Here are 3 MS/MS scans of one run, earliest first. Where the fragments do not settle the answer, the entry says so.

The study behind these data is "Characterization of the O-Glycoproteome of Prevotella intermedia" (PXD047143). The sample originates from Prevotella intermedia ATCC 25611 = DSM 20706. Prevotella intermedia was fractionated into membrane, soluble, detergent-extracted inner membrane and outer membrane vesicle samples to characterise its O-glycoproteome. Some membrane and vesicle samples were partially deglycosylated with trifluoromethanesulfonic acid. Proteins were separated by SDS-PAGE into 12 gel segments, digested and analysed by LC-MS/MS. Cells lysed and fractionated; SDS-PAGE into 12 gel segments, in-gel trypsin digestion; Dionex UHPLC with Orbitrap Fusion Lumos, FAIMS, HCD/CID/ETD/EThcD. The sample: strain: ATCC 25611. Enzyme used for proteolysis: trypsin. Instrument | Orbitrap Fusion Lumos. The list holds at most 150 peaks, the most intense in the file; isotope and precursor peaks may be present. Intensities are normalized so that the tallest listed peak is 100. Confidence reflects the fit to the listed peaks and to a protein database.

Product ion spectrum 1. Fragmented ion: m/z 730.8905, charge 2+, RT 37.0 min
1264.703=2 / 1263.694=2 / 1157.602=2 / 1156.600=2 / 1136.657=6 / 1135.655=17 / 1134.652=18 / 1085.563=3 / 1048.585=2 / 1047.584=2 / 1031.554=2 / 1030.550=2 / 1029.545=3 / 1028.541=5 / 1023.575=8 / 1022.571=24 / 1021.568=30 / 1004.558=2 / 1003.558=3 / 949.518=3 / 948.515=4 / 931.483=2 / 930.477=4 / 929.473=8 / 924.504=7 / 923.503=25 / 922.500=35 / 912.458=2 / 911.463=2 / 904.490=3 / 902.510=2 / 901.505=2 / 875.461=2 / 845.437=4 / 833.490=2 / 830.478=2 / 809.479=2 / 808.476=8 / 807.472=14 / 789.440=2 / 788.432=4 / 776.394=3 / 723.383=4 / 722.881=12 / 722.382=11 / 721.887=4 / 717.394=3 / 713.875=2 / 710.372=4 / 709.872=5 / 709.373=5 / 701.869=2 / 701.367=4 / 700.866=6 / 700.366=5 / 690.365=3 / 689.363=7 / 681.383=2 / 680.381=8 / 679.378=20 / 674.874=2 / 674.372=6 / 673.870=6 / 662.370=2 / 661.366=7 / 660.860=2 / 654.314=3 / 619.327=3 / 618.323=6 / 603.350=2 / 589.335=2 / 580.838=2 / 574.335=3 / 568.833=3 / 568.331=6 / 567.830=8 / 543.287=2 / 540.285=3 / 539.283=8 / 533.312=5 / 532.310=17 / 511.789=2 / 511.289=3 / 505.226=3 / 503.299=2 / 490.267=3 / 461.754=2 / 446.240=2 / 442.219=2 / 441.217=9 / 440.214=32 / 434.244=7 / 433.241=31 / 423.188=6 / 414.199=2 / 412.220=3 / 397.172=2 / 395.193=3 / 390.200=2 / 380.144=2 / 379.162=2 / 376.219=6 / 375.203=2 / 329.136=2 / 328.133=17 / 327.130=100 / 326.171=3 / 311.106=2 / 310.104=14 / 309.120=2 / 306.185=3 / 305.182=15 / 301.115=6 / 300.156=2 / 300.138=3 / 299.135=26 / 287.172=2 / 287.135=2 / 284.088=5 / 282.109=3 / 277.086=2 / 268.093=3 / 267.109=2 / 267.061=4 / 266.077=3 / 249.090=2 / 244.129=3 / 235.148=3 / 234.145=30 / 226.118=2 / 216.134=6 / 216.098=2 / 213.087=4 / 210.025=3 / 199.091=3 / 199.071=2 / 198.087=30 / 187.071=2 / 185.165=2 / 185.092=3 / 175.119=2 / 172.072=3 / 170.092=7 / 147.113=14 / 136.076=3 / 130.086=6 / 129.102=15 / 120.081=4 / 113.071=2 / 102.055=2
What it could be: {"[+26.0157]-NGELVDKFVGAASK": 0.85, "another sequence or form": 0.15}
Precursor mass error: -0.4 ppm; Matched intensity: 80%; Cleavages seen: 13 of 13; Source protein: Thioredoxin (trxA, A0A0H5B082)
What each peak is: 102.055: immonium E | 113.071: a1 | 120.081: immonium F | 129.102: y1-H2O | 130.086: y1-NH3 | 147.113: y1 | 170.092: a2 | 187.071: int. GE | 198.087: b2 | 199.091: b2 isotope | 216.134: y2-H2O | 234.145: y2 | 235.148: y2 isotope | 244.129: int. DK | 287.135: int. GAAS | 287.172: y3-H2O | 299.135: a3 | 300.138: a3 isotope | 300.156: int. GEL | 305.182: y3 | 306.185: y3 isotope | 309.120: b3-H2O | 310.104: b3-NH3 | 311.106: b3-NH3 isotope | 327.130: b3 | 328.133: b3 isotope | 329.136: b3 2nd isotope | 375.203: int. FVGA | 376.219: y4 | 412.220: a4 | 423.188: b4-NH3 | 433.241: y5 | 434.244: y5 isotope | 440.214: b4 | 441.217: b4 isotope | 442.219: b4 2nd isotope | 461.754: y9^2+ | 490.267: int. VDKF | 511.289: y10^2+ | 511.789: y10^2+ isotope | 532.310: y6 | 533.312: y6 isotope | 539.283: b5 | 540.285: b5 isotope | 543.287: b10^2+ | 567.830: y11^2+ | 568.331: y11^2+ isotope | 568.833: y11^2+ 2nd isotope | 654.314: b6 | 660.860: y13^2+ | 661.366: y7-H2O | 662.370: y7-H2O isotope | 679.378: y7 | 680.381: y7 isotope | 681.383: y7 2nd isotope | 721.887: p-H2O^2+ | 722.382: p-NH3^2+ | 722.881: p-NH3^2+ isotope | 723.383: p-NH3^2+ 2nd isotope | 807.472: y8 | 808.476: y8 isotope | 809.479: y8 2nd isotope | 904.490: y9-H2O | 911.463: b8-H2O | 922.500: y9 | 923.503: y9 isotope | 924.504: y9 2nd isotope | 929.473: b8 | 930.477: b8 isotope | 931.483: b8 2nd isotope | 1003.558: y10-H2O | 1004.558: y10-H2O isotope | 1021.568: y10 | 1022.571: y10 isotope | 1023.575: y10 2nd isotope | 1028.541: b9 | 1029.545: b9 isotope | 1030.550: b9 2nd isotope | 1031.554: b9 3rd isotope | 1085.563: b10 | 1134.652: y11 | 1135.655: y11 isotope | 1136.657: y11 2nd isotope | 1156.600: b11 | 1157.602: b11 isotope | 1263.694: y12 | 1264.703: y12 isotope

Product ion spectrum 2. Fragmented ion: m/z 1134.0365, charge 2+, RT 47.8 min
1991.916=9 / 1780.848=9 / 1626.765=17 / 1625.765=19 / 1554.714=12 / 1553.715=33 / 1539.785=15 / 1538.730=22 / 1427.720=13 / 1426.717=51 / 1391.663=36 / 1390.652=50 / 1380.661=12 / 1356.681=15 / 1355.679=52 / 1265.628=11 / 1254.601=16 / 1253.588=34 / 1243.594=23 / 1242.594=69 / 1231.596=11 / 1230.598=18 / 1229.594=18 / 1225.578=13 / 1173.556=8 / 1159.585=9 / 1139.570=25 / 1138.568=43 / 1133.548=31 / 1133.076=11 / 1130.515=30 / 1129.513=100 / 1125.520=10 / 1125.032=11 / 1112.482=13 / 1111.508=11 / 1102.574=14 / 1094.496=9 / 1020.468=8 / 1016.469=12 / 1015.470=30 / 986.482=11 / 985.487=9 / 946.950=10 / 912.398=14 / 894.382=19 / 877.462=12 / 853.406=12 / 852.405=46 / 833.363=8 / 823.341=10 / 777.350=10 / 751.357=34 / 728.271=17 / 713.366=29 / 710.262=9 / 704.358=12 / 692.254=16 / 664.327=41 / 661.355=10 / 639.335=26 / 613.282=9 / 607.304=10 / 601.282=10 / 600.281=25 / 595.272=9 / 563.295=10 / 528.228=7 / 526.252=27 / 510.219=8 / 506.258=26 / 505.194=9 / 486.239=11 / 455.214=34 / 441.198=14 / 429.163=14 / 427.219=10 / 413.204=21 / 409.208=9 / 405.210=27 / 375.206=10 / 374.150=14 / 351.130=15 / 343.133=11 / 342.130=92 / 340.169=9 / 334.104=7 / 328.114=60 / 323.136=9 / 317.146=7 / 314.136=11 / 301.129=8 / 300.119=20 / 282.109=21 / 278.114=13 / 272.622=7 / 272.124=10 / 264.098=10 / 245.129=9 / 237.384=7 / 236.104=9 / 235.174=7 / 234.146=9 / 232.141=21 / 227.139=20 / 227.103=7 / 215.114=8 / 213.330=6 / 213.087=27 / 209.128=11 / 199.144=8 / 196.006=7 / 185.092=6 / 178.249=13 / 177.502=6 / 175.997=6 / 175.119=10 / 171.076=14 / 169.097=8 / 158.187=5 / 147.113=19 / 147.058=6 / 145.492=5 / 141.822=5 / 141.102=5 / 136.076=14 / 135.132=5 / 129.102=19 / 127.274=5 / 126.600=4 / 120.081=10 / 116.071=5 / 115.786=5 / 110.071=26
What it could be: {"[+42.0106]-EQSPDELALINYTSGTTGNSK": 0.50, "another sequence or form": 0.50}
What each peak is: 129.102: y1-H2O | 136.076: immonium Y | 147.113: y1 | 185.092: int. SP | 213.087: int. PD | 234.146: y2 | 272.124: a2 | 278.114: int. NY | 282.109: b2-H2O | 300.119: b2 | 317.146: int. GTTG | 342.130: int. PDE | 343.133: int. PDE isotope | 405.210: y4 | 429.163: int. SPDE | 455.214: int. PDEL | 506.258: y5 | 526.252: int. PDELA | 607.304: y6 | 613.282: y12-NH3^2+ | 639.335: int. PDELAL | 664.327: y7 | 710.262: b6-H2O | 728.271: b6 | 751.357: y8 | 823.341: b7-H2O | 852.405: y9 | 853.406: y9 isotope | 894.382: b8-H2O | 912.398: b8 | 1015.470: y10 | 1016.469: y10 isotope | 1111.508: y11-H2O | 1112.482: y11-NH3 | 1125.032: p-H2O^2+ | 1125.520: p-NH3^2+ | 1129.513: y11 | 1130.515: y11 isotope | 1138.568: b10 | 1139.570: b10 isotope | 1225.578: y12-NH3 | 1242.594: y12 | 1243.594: y12 isotope | 1355.679: y13 | 1356.681: y13 isotope | 1426.717: y14 | 1427.720: y14 isotope

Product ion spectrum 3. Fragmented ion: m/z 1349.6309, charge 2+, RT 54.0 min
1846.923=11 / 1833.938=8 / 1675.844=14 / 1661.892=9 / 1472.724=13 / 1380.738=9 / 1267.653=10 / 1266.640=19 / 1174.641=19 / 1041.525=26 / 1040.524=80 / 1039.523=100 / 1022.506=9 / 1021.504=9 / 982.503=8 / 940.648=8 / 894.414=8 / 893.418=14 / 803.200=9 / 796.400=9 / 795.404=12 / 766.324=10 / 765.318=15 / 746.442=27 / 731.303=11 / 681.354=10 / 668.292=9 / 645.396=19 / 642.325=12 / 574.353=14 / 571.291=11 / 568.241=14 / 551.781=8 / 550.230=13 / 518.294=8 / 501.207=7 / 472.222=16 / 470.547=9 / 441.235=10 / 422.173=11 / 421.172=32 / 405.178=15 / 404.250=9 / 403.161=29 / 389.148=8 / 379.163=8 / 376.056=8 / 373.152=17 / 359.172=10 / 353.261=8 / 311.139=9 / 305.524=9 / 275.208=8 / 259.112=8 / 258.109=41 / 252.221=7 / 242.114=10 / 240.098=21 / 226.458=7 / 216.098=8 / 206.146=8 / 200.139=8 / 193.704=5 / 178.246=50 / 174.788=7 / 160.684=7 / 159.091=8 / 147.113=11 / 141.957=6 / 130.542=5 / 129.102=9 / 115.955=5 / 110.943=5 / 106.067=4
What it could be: {"[+42.0106]-SQYFYIDNDMINIPFNYQDKK": 0.85, "another sequence or form": 0.15}
Chemical formula: C124H176N28O38S; Precursor mass error: +1.9 ppm; Matched intensity: 50%; Cleavages seen: 11 of 20
What each peak is: 129.102: y1-H2O | 147.113: y1 | 240.098: b2-H2O | 258.109: b2 | 259.112: b2 isotope | 275.208: y2 | 359.172: int. MIN | 403.161: b3-H2O | 421.172: b3 | 422.173: b3 isotope | 518.294: y4 | 550.230: b4-H2O | 568.241: b4 | 681.354: y5 | 731.303: b5 | 765.318: int. PFNYQD | 766.324: int. PFNYQD isotope | 795.404: y6 | 1021.504: y8-H2O | 1022.506: y8-H2O isotope | 1039.523: y8 | 1040.524: y8 isotope | 1041.525: y8 2nd isotope | 1266.640: y10 | 1267.653: y10 isotope